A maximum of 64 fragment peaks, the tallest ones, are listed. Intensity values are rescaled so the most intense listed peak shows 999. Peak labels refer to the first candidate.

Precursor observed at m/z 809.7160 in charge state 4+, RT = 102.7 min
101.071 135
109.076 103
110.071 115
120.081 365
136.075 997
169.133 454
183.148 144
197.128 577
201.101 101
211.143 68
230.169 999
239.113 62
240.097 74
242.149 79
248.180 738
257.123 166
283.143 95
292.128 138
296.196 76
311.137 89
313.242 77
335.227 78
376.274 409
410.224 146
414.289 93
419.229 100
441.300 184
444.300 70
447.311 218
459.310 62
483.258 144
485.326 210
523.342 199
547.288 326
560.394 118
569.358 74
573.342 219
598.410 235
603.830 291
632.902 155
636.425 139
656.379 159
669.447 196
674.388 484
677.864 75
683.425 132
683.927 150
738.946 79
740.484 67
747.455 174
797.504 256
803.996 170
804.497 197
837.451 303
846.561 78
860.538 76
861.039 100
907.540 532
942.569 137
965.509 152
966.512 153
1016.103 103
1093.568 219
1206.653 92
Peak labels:
376.274,y1
447.311,y2
560.394,y3
907.540,y6
632.902,y7^2+
683.425,y8^2+
747.455,y9^2+
803.996,y10^2+
860.538,y11^2+
444.300,b2
573.342,b3
674.388,b4
837.451,b5
965.509,b6
1093.568,b7
1206.653,b8
738.946,y9-NH3^2+
656.379,b4-H2O
101.071,immonium Q
120.081,immonium F
136.075,immonium Y
230.169,tag ion
683.927,y8^2+ M+1
804.497,y10^2+ M+1
861.039,y11^2+ M+1
966.512,b6 M+1
Sequence: [TMT6plex]-TLETYQQLFYLLQTK[TMT6plex]PSYLAK[TMT6plex]
Confidence in the match: near certain
Monoisotopic mass: 3234.8513 Da | Share of listed intensity explained: 52% | Bonds covered: 16 of 20 | Source protein: Ras GTPase-activating-like protein IQGAP2 (Iqgap2, Q3UQ44) | Residues: 881-901 | Species: Mus musculus | Residues whose order the peaks leave open: T1-L2, F9-Y10, P16-Y18

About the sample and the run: The biological material was derived from Mus musculus. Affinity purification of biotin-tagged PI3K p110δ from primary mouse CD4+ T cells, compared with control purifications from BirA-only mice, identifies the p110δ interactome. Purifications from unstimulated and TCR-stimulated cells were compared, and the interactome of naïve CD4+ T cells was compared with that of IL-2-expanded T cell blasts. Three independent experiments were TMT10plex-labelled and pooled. Sample conditions: material: CD4+ T cell blasts; extract: streptavidin affinity purification; mixed: p110δ-AviTag vs control pull-down, unstimulated vs TCR-stimulated. The sample was digested using trypsin. The instrument was Q Exactive Plus, and the fragmentation method was HCD.